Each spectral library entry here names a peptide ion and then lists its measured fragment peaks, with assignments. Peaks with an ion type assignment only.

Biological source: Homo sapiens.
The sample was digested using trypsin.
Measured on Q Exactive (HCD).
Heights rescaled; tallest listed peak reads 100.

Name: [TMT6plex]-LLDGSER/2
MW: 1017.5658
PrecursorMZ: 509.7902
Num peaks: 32
102.055 7 immonium E
112.087 7 immonium R-NH3
157.108 2 y1-H2O+
158.092 14 y1-NH3+
175.119 58 y1+
199.071 2 internal-SE-H2O
217.082 3 internal-SE
229.119 2 internal-LD
230.170 49 intact tag
287.135 5 y2-NH3+
304.162 5 y2+
315.260 15 a1+
343.255 24 b1+
374.167 4 y3-NH3+
428.345 2 a2+
430.205 5 y4-H2O+
431.189 6 y4-NH3+
448.216 100 y4+
456.340 14 b2+
500.786 5 parent-H2O++
546.216 5 y5-NH3+
563.243 8 y5+
571.367 50 b3+
628.388 20 b4+
659.301 3 y6-NH3+
676.327 18 y6+
687.425 14 a5+
697.410 11 b5-H2O+
715.421 20 b5+
816.468 9 a6+
826.452 2 b6-H2O+
844.463 11 b6+
How sure: near certain, 99%

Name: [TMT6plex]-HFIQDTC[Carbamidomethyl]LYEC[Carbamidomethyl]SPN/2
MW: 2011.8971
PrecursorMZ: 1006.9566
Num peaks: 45
133.043 17 immonium C(cam)
133.061 12 y1+
136.076 20 immonium Y
157.097 8 internal-SP-CO
185.092 9 internal-SP
212.103 2 y2-H2O+
213.087 19 y2-NH3+
230.114 100 y2+
230.170 20 intact tag
244.094 3 internal-QD
246.128 4 internal-C[Carbamidomethyl]L-CO
262.086 2 internal-TC[Carbamidomethyl]
265.119 4 internal-YE-CO
274.122 4 internal-C[Carbamidomethyl]L
293.114 7 internal-YE
299.136 2 y3-H2O+
300.119 2 y3-NH3+
317.146 14 y3+
327.131 5 internal-QDT-H2O
339.235 8 a1+
345.141 2 internal-QDT
359.102 2 internal-DTC[Carbamidomethyl]-H2O
367.230 32 b1+
377.113 4 internal-DTC[Carbamidomethyl]
437.186 3 internal-C[Carbamidomethyl]LY
486.305 6 a2+
490.199 2 internal-DTC[Carbamidomethyl]L
514.299 41 b2+
566.278 3 b7++
566.781 5 b7++ isotope
599.388 5 a3+
627.385 29 b3+
727.449 2 a4+
755.444 14 b4+
870.471 27 b5+
953.508 11 b6-H2O+
971.520 9 b6+
1103.555 8 a7+
1104.558 10 a7+ isotope
1114.531 2 b7-NH3+
1131.550 9 b7+
1132.554 12 b7+ isotope
1216.644 4 a8+
1244.637 6 b8+
1245.639 9 b8+ isotope
How sure: near certain, 99%